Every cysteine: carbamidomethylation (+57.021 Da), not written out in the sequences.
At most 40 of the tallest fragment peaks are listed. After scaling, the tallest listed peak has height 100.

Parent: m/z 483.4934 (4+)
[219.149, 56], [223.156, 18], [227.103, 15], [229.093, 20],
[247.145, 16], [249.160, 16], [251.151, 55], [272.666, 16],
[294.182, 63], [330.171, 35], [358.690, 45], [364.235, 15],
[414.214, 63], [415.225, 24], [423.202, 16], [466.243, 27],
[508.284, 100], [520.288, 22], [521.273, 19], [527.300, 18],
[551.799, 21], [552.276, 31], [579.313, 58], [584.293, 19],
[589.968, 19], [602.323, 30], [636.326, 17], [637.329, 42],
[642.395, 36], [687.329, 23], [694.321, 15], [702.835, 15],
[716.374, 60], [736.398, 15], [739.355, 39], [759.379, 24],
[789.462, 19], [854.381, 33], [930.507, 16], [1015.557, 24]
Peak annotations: 294.182 [y(2)]; 579.313 [y(5)]; 716.374 [y(6)]; 358.690 [y(6)²⁺]; 930.507 [y(8)]; 702.835 [y(12)²⁺]; 759.379 [y(13)²⁺]; 552.276 [y(14)³⁺]; 589.968 [y(15)³⁺]; 414.214 [b(3)]; 527.300 [b(4)]; 687.329 [b(5)]; 521.273 [y(9)-H2O²⁺]; 694.321 [y(12)-NH3²⁺]; 249.160 [a(2)]; 223.156 [internal-LH-CO]; 251.151 [internal-LH]; 364.235 [internal-LHI]; 423.202 [internal-HGVE]
Best hit: YLHICANETIHGVEFK
Estimated confidence: 99%
PTMs: only the fixed ones | Molecular formula: C87H131N23O25S | Monoisotopic mass: 1929.9407 Da | Matched intensity: 49% | Bonds covered: 9 of 15 | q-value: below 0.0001 | Residues whose order the peaks leave open: A6-E8, T9-I10, G12-E14, F15-K16

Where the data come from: Taxon: Arabidopsis thaliana. Experimental condition: material: whole seedlings; time: 11 days old. Digestion enzyme: trypsin. The fragmentation method was HCD, and the measurements were made on Orbitrap Fusion Lumos.